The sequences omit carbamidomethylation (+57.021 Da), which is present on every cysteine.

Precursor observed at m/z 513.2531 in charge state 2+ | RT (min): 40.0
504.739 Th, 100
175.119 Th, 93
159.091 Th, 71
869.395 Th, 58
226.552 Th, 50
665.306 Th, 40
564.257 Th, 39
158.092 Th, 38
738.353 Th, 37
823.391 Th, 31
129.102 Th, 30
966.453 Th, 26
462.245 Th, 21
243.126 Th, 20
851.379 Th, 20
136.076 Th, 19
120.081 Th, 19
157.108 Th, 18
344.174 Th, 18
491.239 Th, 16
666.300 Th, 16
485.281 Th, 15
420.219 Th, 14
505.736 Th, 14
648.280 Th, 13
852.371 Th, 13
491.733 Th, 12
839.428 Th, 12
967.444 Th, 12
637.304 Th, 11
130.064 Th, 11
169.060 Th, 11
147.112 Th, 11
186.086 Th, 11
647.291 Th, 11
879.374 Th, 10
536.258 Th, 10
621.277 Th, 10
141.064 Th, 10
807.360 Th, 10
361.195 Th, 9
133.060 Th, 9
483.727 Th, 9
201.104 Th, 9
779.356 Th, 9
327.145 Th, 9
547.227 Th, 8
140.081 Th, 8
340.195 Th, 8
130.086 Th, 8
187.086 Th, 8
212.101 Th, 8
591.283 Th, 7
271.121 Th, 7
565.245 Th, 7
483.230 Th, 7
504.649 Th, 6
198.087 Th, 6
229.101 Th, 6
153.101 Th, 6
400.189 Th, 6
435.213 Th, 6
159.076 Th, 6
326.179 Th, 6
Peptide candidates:
1. RMFETWR, 99%
Mods: none
Molecular formula: C46H68N14O11S
Calculated monoisotopic mass: 1024.4913 Da
Mass error: +0.4 ppm
Matched intensity: 57%
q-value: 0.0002
Protein: L-threonine 3-dehydrogenase (CBS1_05695, A0ABX5QUQ6)
Location: 293-299
Organism: Fervidobacterium changbaicum
Neutral mass: 1024.492 Da
Peak assignments: y1 (175.119), y2 (361.195), y3 (462.245), y4 (591.283), y5 (738.353), y6 (869.395), b3 (435.213), b4 (564.257), b5 (665.306), b6 (851.379), y1-H2O (157.108), y1-NH3 (158.092), y2-NH3 (344.174), y6-NH3 (852.371), b2-NH3 (271.121), b4-NH3 (547.227), b5-H2O (647.291), b5-NH3 (648.280), a6 (823.391), precursor-NH3^2 (504.739), imm. F (120.081), imm. W (159.091)

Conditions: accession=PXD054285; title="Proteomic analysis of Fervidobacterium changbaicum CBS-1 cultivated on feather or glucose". Sample source (organism): Fervidobacterium changbaicum. The protease here was trypsin. MS used: Orbitrap Exploris 480.